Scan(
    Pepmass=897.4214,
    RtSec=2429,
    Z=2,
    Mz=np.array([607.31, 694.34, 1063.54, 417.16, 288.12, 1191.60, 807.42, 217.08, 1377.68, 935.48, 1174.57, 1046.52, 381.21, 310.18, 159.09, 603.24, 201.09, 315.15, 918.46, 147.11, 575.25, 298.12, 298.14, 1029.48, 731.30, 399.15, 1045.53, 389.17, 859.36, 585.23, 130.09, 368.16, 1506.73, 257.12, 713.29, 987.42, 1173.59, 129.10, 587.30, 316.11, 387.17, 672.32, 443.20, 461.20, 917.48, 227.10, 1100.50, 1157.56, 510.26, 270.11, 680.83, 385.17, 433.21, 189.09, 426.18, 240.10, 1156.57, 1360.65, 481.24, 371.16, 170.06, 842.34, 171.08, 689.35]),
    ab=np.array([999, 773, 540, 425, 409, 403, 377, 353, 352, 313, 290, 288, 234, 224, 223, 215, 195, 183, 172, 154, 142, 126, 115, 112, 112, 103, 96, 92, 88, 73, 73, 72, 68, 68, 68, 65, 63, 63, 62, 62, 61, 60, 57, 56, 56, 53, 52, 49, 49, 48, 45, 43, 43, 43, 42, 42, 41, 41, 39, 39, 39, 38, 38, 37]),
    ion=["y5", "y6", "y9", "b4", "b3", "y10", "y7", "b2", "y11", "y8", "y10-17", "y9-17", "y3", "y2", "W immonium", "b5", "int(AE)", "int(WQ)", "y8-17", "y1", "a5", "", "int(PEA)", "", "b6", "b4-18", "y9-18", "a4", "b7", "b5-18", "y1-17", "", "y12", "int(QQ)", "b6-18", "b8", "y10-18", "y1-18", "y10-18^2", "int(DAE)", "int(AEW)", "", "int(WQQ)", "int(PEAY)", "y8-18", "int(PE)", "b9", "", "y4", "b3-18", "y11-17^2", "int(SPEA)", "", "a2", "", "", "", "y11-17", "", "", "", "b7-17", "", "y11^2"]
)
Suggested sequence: TDAEWQQQLSPEAYK
Confidence: confident
PTMs: none
Chemical formula: C79H116N20O28
Monoisotopic mass: 1792.8268 Da
Precursor error: +0.8 ppm
Cleavages seen: 13 of 14
Protein: peptide-methionine (R)-S-oxide reductase (sll1680, P72779)
Protein's organism: Synechocystis sp.
Precursor neutral mass: 1792.828 Da

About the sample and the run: The sample was obtained from Synechocystis sp. PCC 6803 substr. GT-I. Recorded for this sample: strain: PCC 6803 substrain GT-I; material: cells; medium: BG-11; setting: turbidostat photobioreactor, artificial day-night light regime, 7% CO2. Digestion: trypsin. The mass spectrometer used was Q Exactive HF, with HCD as the fragmentation method.